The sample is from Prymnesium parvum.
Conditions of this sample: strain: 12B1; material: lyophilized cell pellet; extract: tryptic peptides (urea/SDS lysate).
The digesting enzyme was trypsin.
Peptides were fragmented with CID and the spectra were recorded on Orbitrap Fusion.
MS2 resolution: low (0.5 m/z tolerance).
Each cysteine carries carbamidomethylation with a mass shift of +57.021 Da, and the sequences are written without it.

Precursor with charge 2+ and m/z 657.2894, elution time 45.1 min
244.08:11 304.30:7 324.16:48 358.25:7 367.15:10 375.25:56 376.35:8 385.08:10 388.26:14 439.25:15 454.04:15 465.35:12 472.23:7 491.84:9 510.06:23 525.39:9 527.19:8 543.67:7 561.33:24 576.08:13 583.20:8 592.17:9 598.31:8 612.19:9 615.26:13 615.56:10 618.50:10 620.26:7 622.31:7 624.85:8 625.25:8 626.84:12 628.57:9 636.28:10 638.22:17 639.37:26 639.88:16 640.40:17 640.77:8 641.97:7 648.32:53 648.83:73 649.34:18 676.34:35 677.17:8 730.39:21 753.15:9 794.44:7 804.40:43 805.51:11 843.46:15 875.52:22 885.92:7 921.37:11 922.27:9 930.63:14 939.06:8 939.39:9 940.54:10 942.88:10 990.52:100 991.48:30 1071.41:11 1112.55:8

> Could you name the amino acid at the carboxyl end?
R, arginine.

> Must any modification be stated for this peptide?
None.

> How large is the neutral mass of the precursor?
In daltons, 1312.564, from (m/z − 1.00728) × 2.

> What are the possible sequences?
YCDAQDSVSIR
Confidence in the match: 99%

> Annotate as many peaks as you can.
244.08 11 unknown
304.30 7 unknown
324.16 48 b2
358.25 7 y3-NH3
367.15 10 unknown
375.25 56 y3
376.35 8 y3 isotope
385.08 10 unknown
388.26 14 unknown
439.25 15 b3
454.04 15 unknown
465.35 12 unknown
472.23 7 unknown
491.84 9 unknown
510.06 23 b4
525.39 9 unknown
527.19 8 unknown
543.67 7 unknown
561.33 24 y5
576.08 13 unknown
583.20 8 unknown
592.17 9 unknown
598.31 8 unknown
612.19 9 unknown
615.26 13 unknown
615.56 10 unknown
618.50 10 unknown
620.26 7 b5-H2O
622.31 7 unknown
624.85 8 unknown
625.25 8 unknown
626.84 12 unknown
628.57 9 unknown
636.28 10 unknown
638.22 17 b5
639.37 26 unknown
639.88 16 unknown
640.40 17 unknown
640.77 8 unknown
641.97 7 unknown
648.32 53 parent-H2O(2+)
648.83 73 unknown
649.34 18 unknown
676.34 35 y6
677.17 8 y6 isotope
730.39 21 unknown
753.15 9 b6
794.44 7 unknown
804.40 43 y7
805.51 11 y7 isotope
843.46 15 unknown
875.52 22 y8
885.92 7 unknown
921.37 11 b8-H2O
922.27 9 unknown
930.63 14 unknown
939.06 8 unknown
939.39 9 b8
940.54 10 unknown
942.88 10 unknown
990.52 100 y9
991.48 30 y9 isotope
1071.41 11 unknown
1112.55 8 unknown

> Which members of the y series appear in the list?
y3, y5, y6, y7, y8 and y9.

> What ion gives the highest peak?
The ion observed at m/z 990.52 is y9. It represents the last 9 residues (DAQDSVSIR), charge 1+.

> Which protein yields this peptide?
NB-ARC domain-containing protein (AB1Y20_001719, A0AB34K8K5), residues 1182 to 1192.